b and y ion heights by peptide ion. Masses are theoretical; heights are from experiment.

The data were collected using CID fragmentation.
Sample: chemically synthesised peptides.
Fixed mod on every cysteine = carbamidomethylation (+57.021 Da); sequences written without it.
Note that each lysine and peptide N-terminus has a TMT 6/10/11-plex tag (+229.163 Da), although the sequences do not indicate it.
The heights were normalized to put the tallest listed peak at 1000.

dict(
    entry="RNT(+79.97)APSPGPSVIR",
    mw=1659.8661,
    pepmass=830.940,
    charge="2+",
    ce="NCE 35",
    mz=np.array([288.203, 386.271, 387.271, 455.261, 474.303, 500.314, 517.255, 545.766, 571.356, 594.292, 628.378, 637.808, 638.308, 681.328, 687.342, 725.430, 743.884, 752.365, 812.462, 849.418, 909.515, 936.450, 980.552, 1033.503, 1090.524, 1161.566, 1187.577, 1275.609, 1373.678, 1486.762]),
    ab=np.array([20, 90, 30, 10, 40, 60, 30, 20, 60, 10, 80, 30, 40, 60, 20, 440, 130, 330, 290, 10, 600, 50, 1000, 20, 40, 70, 20, 50, 10, 90]),
    annotation=["y2", "b1", "y3", "y9++", "y4", "b2", "b7++", "b8++", "y5", "b9++", "y6", "b10++", "y12++", "b3", "b11++", "y7", "b12++", "b4", "y8", "b5", "y9", "b6", "y10", "b7", "b8", "y11", "b9", "y12", "b11", "b12"]
)

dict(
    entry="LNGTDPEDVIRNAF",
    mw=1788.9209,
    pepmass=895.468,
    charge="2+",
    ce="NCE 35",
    mz=np.array([343.254, 457.297, 507.267, 514.319, 615.366, 620.352, 719.420, 720.388, 730.393, 777.410, 812.928, 834.447, 956.489, 963.489, 1060.542, 1071.516, 1170.584, 1175.569, 1283.668, 1333.638, 1447.681]),
    ab=np.array([30, 30, 10, 10, 30, 10, 260, 110, 990, 40, 110, 70, 30, 20, 1000, 180, 20, 10, 20, 20, 30]),
    annotation=["b1", "b2", "y4", "b3", "b4", "y5", "y6", "b11++", "b5", "b12++", "b13++", "y7", "b7", "y8", "y9", "b8", "b9", "y10", "b10", "y12", "y13"]
)

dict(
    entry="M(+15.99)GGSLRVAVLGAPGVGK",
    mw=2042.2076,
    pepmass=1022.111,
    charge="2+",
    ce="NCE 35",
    mz=np.array([376.276, 377.206, 433.297, 532.366, 558.823, 589.387, 643.876, 676.932, 679.395, 686.440, 691.365, 733.474, 756.432, 757.477, 776.990, 805.966, 814.498, 834.477, 847.466, 927.582, 946.534, 1026.651, 1097.688, 1116.640, 1196.756, 1229.724, 1286.745, 1352.858, 1357.782, 1454.835, 1465.942, 1511.857, 1609.995, 1610.925, 1667.017, 1667.946]),
    ab=np.array([280, 80, 240, 40, 40, 40, 40, 40, 40, 1000, 80, 40, 120, 120, 80, 120, 400, 240, 160, 280, 120, 40, 120, 120, 120, 200, 80, 80, 640, 40, 40, 40, 80, 160, 200, 160]),
    annotation=["y1", "b1", "y2", "y3", "b9++", "y4", "b11++", "y12++", "b12++", "y5", "b5", "y13++", "b14++", "y6", "y14++", "b15++", "y7", "b16++", "b6", "y8", "b7", "y9", "y10", "b9", "y11", "b10", "b11", "y12", "b12", "b13", "y13", "b14", "y15", "b15", "y16", "b16"]
)

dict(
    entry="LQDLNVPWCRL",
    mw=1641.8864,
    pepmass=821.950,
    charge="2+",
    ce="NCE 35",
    mz=np.array([288.203, 343.254, 448.234, 471.313, 472.742, 586.340, 634.313, 650.827, 699.424, 731.366, 756.403, 830.434, 912.535, 944.477, 1009.588, 1057.561, 1172.588, 1195.667, 1300.647, 1355.698]),
    ab=np.array([10, 140, 20, 120, 20, 970, 40, 50, 340, 550, 390, 70, 630, 220, 30, 1000, 120, 50, 180, 20]),
    annotation=["y2", "b1", "y3", "b2", "y7++", "b3", "y4", "y10++", "b4", "y5", "b10++", "y6", "b6", "y7", "b7", "y8", "y9", "b8", "y10", "b9"]
)

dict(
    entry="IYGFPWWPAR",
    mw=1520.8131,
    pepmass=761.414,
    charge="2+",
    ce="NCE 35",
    mz=np.array([343.209, 506.318, 508.759, 529.288, 563.339, 710.407, 715.367, 807.460, 812.420, 959.489, 993.540, 1016.510, 1179.573, 1347.709]),
    ab=np.array([410, 170, 10, 90, 250, 560, 50, 20, 520, 110, 310, 380, 1000, 70]),
    annotation=["y3", "b2", "y8++", "y4", "b3", "b4", "y5", "b5", "y6", "y7", "b6", "y8", "y9", "b9"]
)

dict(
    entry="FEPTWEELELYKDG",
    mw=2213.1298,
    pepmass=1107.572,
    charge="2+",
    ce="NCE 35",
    mz=np.array([377.239, 506.281, 548.324, 598.324, 603.334, 704.382, 711.387, 755.885, 806.409, 824.472, 854.935, 890.461, 919.456, 953.514, 1012.543, 1019.504, 1066.598, 1070.056, 1148.546, 1195.641, 1261.630, 1324.683, 1390.673, 1503.757, 1510.763, 1611.810, 1666.820, 1708.863, 1837.906]),
    ab=np.array([103, 436, 103, 51, 51, 128, 231, 103, 103, 308, 179, 205, 333, 308, 744, 410, 923, 1000, 179, 205, 154, 205, 282, 179, 128, 51, 77, 487, 77]),
    annotation=["b1", "b2", "y3", "y8++", "b3", "b4", "y4", "y10++", "y11++", "y5", "y12++", "b5", "y13++", "y6", "b12++", "b6", "y7", "b13++", "b7", "y8", "b8", "y9", "b9", "b10", "y10", "y11", "b11", "y12", "y13"]
)

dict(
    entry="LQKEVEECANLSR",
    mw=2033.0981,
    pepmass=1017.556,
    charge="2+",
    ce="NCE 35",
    mz=np.array([343.254, 375.235, 471.313, 489.278, 560.315, 593.366, 720.346, 773.421, 782.404, 828.571, 830.442, 846.433, 849.388, 886.984, 930.500, 957.613, 978.431, 1056.682, 1077.499, 1185.724, 1206.542, 1314.767, 1474.798, 1545.835, 1563.800, 1659.878, 1691.858, 1772.962, 1859.994]),
    ab=np.array([91, 45, 45, 136, 91, 136, 636, 318, 91, 182, 1000, 273, 682, 364, 591, 591, 455, 227, 500, 636, 227, 818, 91, 91, 182, 136, 227, 136, 273]),
    annotation=["b1", "y3", "b2", "y4", "y5", "b6++", "y6", "b9++", "y11++", "b3", "b10++", "y12++", "y7", "b11++", "b12++", "b4", "y8", "b5", "y9", "b6", "y10", "b7", "b8", "b9", "y11", "b10", "y12", "b11", "b12"]
)

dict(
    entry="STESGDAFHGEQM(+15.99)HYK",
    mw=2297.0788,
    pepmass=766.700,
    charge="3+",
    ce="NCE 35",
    mz=np.array([317.202, 338.703, 376.276, 412.220, 418.250, 476.250, 539.339, 540.771, 547.292, 569.282, 581.272, 609.783, 634.325, 637.811, 674.304, 676.398, 691.346, 711.345, 738.334, 746.864, 804.377, 806.373, 811.851, 823.433, 832.888, 876.404, 877.410, 880.381, 940.925, 951.492, 961.912, 991.449, 1024.479, 1080.535, 1137.556, 1161.537, 1218.559, 1274.615, 1347.601, 1492.720]),
    ab=np.array([30, 50, 270, 40, 40, 40, 420, 120, 140, 270, 170, 240, 70, 280, 500, 440, 60, 320, 830, 1000, 50, 690, 330, 270, 40, 60, 240, 200, 100, 80, 170, 70, 510, 60, 150, 210, 30, 10, 40, 10]),
    annotation=["b1", "y3++", "y1", "y4++", "b2", "y5++", "y2", "y6++", "b3", "y7++", "b9++", "b10++", "b4", "y8++", "b11++", "y3", "b5", "y9++", "b12++", "y10++", "y11++", "b6", "b13++", "y4", "y12++", "y13++", "b7", "b14++", "y14++", "y5", "b15++", "y15++", "b8", "y6", "y7", "b9", "b10", "y8", "b11", "y10"]
)

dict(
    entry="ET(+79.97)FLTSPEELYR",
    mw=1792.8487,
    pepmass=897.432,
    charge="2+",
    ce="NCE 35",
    mz=np.array([338.182, 359.213, 403.706, 447.222, 451.266, 497.746, 540.227, 554.288, 580.309, 627.822, 687.295, 709.352, 718.329, 800.379, 806.404, 901.427, 988.459, 994.484, 1085.512, 1107.568, 1214.554, 1254.636, 1343.597, 1435.651, 1456.681, 1619.744]),
    ab=np.array([50, 140, 10, 70, 130, 20, 150, 30, 230, 50, 110, 560, 110, 330, 410, 40, 40, 410, 10, 360, 60, 1000, 30, 50, 30, 70]),
    annotation=["y2", "b1", "y6++", "y7++", "y3", "y8++", "b2", "y9++", "y4", "y10++", "b3", "y5", "y11++", "b4", "y6", "b5", "b6", "y8", "b7", "y9", "b8", "y10", "b9", "y11", "b10", "b11"]
)

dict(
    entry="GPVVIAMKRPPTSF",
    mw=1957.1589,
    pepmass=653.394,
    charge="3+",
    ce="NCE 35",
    mz=np.array([253.118, 287.192, 384.244, 451.219, 483.313, 531.319, 548.271, 582.381, 596.839, 627.904, 632.358, 688.900, 695.465, 704.373, 705.955, 738.434, 754.481, 766.502, 787.968, 836.495, 853.531, 897.543, 1061.630, 1192.671, 1254.801, 1263.708, 1376.792]),
    ab=np.array([20, 60, 20, 30, 120, 100, 380, 290, 80, 310, 1000, 70, 100, 110, 200, 100, 20, 110, 50, 340, 10, 30, 30, 30, 20, 50, 20]),
    annotation=["y2", "b1", "b2", "y4", "b3", "y7++", "y5", "b4", "y8++", "b8++", "y9++", "y10++", "b5", "y6", "b9++", "y11++", "b10++", "b6", "y12++", "y13++", "b12++", "b7", "y7", "y8", "b8", "y9", "y10"]
)

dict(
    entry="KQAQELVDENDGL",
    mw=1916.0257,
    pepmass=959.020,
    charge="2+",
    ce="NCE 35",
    mz=np.array([578.858, 587.428, 628.392, 662.263, 685.906, 715.487, 750.427, 761.331, 786.524, 807.449, 864.962, 874.415, 893.473, 914.582, 1043.625, 1156.709, 1255.777, 1370.804, 1499.847]),
    ab=np.array([160, 40, 160, 10, 740, 30, 190, 10, 40, 170, 1000, 10, 180, 60, 90, 90, 120, 40, 20]),
    annotation=["b6++", "b1", "b7++", "y6", "b8++", "b2", "b9++", "y7", "b3", "b10++", "b11++", "y8", "b12++", "b4", "b5", "b6", "b7", "b8", "b9"]
)

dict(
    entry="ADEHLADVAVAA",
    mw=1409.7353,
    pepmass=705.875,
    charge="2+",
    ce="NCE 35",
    mz=np.array([416.234, 433.740, 491.246, 540.780, 576.298, 625.833, 661.351, 682.336, 795.420, 866.473, 981.484, 1080.552, 1151.589]),
    ab=np.array([20, 30, 220, 400, 970, 1000, 660, 20, 20, 20, 20, 30, 10]),
    annotation=["b2", "y9++", "b7++", "b8++", "b9++", "b10++", "b11++", "b4", "b5", "y9", "b7", "b8", "b9"]
)